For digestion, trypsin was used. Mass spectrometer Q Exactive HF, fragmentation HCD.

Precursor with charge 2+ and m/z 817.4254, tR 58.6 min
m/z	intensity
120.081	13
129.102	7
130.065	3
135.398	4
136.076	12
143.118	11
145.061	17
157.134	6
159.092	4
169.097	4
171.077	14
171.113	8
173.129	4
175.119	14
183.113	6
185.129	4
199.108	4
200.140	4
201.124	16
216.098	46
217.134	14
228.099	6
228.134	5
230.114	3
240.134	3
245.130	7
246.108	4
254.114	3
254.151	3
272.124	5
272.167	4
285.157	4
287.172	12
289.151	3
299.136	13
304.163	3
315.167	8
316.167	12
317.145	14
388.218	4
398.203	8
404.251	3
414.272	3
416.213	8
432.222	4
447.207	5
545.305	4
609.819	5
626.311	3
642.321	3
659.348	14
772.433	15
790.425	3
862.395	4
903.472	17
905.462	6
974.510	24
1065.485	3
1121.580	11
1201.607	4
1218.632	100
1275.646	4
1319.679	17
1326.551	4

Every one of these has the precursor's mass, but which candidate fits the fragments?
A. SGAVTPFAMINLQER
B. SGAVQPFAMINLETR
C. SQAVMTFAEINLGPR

It is A, SGAVTPFAMINLQER. A count of matched b and y ions gives 16 for A, 5 for B and 3 for C.

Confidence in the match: 99%
Annotation: 1218.632 [y10], 216.098 [b3], 974.510 [y8], 145.061 [b2], 1319.679 [y11], 903.472 [y7], 201.124 [internal VT], 772.433 [y6], 175.119 [y1], 659.348 [y5], 217.134 [internal PF-CO], 120.081 [imm(F)], 287.172 [a4], 316.167 [internal PFA], 143.118 [internal AV-CO], 1121.580 [y9], 171.113 [internal AV], 416.213 [b5], 315.167 [b4], 398.203 [b5-H2O], 245.130 [internal PF], 183.113 [internal VT-H2O], 609.819 [y10^2], 228.134 [internal IN], 447.207 [internal PFAM], 199.108 [internal TP], 173.129 [internal VT-CO], 1201.607 [y10-NH3], 200.140 [internal IN-CO], 545.305 [y4], 388.218 [a5], 432.222 [y3], 642.321 [b7-H2O], 304.163 [y2]